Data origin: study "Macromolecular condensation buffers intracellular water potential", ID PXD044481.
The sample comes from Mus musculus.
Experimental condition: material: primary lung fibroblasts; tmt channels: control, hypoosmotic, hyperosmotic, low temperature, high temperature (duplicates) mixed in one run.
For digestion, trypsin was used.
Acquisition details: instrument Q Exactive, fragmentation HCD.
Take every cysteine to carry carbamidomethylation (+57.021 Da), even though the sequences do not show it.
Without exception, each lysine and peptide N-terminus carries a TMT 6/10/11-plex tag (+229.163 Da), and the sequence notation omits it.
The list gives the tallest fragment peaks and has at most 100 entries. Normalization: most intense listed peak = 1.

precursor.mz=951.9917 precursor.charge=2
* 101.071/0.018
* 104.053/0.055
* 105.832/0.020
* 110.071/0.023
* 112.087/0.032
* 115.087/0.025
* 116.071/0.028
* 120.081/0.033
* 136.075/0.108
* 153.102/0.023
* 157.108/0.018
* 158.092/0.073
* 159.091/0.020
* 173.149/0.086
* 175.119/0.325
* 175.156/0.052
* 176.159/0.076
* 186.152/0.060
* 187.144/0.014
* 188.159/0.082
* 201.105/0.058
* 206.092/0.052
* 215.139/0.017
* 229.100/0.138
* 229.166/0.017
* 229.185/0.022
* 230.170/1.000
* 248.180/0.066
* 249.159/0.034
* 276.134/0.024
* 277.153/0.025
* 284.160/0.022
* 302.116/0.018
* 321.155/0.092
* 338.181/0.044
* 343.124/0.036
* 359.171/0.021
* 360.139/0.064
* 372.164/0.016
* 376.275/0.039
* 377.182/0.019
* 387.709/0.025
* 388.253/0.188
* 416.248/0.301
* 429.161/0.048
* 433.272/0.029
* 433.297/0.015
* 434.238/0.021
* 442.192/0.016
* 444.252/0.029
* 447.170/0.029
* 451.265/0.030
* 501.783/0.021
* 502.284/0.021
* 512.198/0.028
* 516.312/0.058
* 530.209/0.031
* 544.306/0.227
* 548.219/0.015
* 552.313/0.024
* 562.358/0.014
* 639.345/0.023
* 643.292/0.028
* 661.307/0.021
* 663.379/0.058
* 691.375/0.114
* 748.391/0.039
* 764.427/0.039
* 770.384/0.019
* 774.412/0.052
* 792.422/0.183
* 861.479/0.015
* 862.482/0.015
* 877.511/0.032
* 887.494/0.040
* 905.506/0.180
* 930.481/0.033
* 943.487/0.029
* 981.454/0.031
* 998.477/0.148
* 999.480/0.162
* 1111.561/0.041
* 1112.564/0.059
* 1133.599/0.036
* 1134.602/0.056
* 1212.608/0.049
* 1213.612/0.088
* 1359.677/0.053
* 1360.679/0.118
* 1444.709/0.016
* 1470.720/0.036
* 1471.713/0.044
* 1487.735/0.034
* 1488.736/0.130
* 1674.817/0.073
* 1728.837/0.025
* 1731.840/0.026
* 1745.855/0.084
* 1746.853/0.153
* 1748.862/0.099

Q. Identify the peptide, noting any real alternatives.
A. {"WQFTLPMMSTLYR": 0.99}

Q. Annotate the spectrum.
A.
  230.17 whole tag
  175.12 y1
  416.25 b1
  544.31 b2
  388.25 a1
  792.42 b4
  905.51 b5
  999.48 y8 M+1
  998.48 y8
  229.10 int PM
  691.38 b3
  136.08 Y immonium
  321.16 y2-17
  158.09 y1-17
  360.14 int PMM
  201.11 int PM-28
  663.38 a3
  516.31 a2
  104.05 M immonium
  1359.68 y11
  774.41 b4-18
  1212.61 y10
  1471.71 y12-17 M+1
  338.18 y2
  1111.56 y9
  887.49 b5-18
  764.43 a4
  1133.60 b7
  1470.72 y12-17
  249.16 int LY-28
  1487.74 y12
  120.08 F immonium
  877.51 a5
  112.09 R-17 immonium
  981.45 y8-17
  451.27 y3
  447.17 int PMMS
  943.49 parent-17^2
  277.15 int LY
  552.31 y4
  276.13 int QF
  639.35 y5
  661.31 int PMMSTL
  434.24 y3-17
  159.09 W immonium
  770.38 y6
  377.18 y6-17^2
  101.07 Q immonium
  157.11 y1-18
  215.14 int TL
  548.22 int PMMST
  187.14 int TL-28

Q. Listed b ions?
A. b1, b2, b3, b4, b5 and b7.

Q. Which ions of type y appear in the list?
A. y1, y2, y3, y4, y5, y6, y8, y9, y10, y11 and y12.